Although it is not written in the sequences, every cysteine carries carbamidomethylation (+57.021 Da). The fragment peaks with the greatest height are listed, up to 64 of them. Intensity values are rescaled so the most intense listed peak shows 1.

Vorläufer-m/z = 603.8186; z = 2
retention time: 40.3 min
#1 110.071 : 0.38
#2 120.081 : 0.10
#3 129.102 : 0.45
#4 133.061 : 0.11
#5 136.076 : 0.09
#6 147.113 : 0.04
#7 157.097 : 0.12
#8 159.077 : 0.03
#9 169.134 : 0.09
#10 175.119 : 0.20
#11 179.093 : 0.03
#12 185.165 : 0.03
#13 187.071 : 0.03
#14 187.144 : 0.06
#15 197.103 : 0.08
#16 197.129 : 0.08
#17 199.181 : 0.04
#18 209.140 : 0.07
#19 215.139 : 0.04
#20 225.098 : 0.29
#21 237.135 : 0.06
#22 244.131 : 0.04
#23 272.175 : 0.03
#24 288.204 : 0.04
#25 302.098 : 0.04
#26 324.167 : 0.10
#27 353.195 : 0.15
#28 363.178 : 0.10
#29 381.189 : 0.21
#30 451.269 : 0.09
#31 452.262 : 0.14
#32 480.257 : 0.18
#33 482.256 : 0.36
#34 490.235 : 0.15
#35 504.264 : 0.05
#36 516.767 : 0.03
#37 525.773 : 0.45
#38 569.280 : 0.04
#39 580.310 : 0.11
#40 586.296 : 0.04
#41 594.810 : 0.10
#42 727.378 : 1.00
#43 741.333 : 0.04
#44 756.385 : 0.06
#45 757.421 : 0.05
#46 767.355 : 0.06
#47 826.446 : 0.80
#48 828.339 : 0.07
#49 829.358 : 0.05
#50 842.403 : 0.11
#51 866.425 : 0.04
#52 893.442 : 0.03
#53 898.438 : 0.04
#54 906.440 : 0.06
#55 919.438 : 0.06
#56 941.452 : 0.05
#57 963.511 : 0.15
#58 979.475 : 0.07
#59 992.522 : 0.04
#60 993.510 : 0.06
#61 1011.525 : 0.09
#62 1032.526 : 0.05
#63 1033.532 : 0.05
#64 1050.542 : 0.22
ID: GVSHVFEYIR
Estimated probability: 99%
Monoisotopic mass: 1205.6193 Da
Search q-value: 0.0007
From protein: Ras suppressor protein 1 (Rsu1, Q01730)
Position in protein: 229-238
Neutral mass: 1205.623 Da
Cleavage: one end was not made by the enzyme
Order not fixed by the main ion series: G1-V2
Peak identities: y1 175.119; y2 288.204; y3 451.269; y4 580.310; y5 727.378; y6 826.446; y7 963.511; y7++ 482.256; y8 1050.542; y8++ 525.773; b2 157.097; b3 244.131; b4 381.189; b5 480.257; b8 919.438; b9 1032.526; b9++ 516.767; b4-H2O 363.178; a2 129.102; a4 353.195; a5 452.262; parent-H2O++ 594.810; internal SH-CO 197.103; internal HV-CO 209.140; internal SH 225.098; internal HV 237.135; internal VSH 324.167; Imm-H 110.071; Imm-F 120.081; Imm-Y 136.076; b9 13C 1033.532

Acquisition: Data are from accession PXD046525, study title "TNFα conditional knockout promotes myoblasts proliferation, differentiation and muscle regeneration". Species sampled: Mus musculus. Sample details: material: primary myoblasts; genotype: floxed control (Tnf flox); time: 2 days differentiation; extract: nuclear protein fraction. The digestion used trypsin. Tandem mass spectra were obtained on Orbitrap Exploris 480 by means of HCD fragmentation.